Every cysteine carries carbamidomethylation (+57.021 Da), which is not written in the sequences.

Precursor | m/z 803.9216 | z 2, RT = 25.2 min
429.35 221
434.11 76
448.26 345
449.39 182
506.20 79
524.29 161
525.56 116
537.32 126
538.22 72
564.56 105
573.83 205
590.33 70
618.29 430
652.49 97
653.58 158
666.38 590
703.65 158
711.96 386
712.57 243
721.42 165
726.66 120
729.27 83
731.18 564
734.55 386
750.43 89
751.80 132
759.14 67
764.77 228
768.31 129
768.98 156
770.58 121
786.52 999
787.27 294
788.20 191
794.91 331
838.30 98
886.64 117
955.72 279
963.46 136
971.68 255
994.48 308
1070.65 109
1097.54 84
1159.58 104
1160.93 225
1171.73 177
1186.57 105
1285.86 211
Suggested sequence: ALHNTVHLASDMGIK (firm, 99%)
Mods: none | Chemical formula: C69H115N21O21S | Share of listed intensity explained: 33% | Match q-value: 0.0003 | Residues the ladder does not order: A1-L2, H7-L8, A9-D11, M12-I14
Marked peaks:
448.26  y4+
721.42  y7+
971.68  y9+
1070.65  y10+
1171.73  y11+
1285.86  y12+
711.96  y13++
537.32  b5+
886.64  b8+
1159.58  b11+
731.18  b14++
618.29  b6-H2O+
794.91  precursor-H2O++

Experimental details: Organism: Eubacterium limosum. Protein digestion was performed with trypsin. Acquisition instrument: Orbitrap Fusion. Fragments were measured at unit resolution, so match them within 0.5 m/z.